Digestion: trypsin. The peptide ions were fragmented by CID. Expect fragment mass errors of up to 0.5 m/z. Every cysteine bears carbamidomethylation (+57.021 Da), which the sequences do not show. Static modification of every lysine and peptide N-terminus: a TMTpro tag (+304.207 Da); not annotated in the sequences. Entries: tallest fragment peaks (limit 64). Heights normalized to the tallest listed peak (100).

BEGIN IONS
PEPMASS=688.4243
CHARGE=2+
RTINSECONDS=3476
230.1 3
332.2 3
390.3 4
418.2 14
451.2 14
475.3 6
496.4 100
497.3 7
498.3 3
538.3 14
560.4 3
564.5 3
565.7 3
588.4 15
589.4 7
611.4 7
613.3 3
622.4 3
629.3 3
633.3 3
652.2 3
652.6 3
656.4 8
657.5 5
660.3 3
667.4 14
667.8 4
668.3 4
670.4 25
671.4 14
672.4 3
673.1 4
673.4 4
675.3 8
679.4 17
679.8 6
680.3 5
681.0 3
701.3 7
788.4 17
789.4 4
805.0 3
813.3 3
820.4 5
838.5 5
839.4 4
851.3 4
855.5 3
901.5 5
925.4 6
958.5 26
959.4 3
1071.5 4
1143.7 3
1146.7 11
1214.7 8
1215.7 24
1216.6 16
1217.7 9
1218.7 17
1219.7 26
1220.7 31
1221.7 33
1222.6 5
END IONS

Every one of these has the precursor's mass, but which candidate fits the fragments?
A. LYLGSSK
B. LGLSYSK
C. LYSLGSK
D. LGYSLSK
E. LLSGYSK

B
Count the b and y ions that match: 6 for A, 12 for B, 7 for C, 8 for D and 8 for E.

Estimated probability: 99%
Fragment ions:
| m/z | ion |
|---|---|
| 390.3 | a1 |
| 418.2 | b1 |
| 451.2 | y1 |
| 475.3 | b2 |
| 538.3 | y2 |
| 560.4 | a3 |
| 588.4 | b3 |
| 589.4 | b3 iso1 |
| 675.3 | b4 |
| 679.4 | prec-H2O++ |
| 701.3 | y3 |
| 788.4 | y4 |
| 789.4 | y4 iso1 |
| 820.4 | b5-H2O |
| 838.5 | b5 |
| 901.5 | y5 |
| 925.4 | b6 |
| 958.5 | y6 |
| 959.4 | y6 iso1 |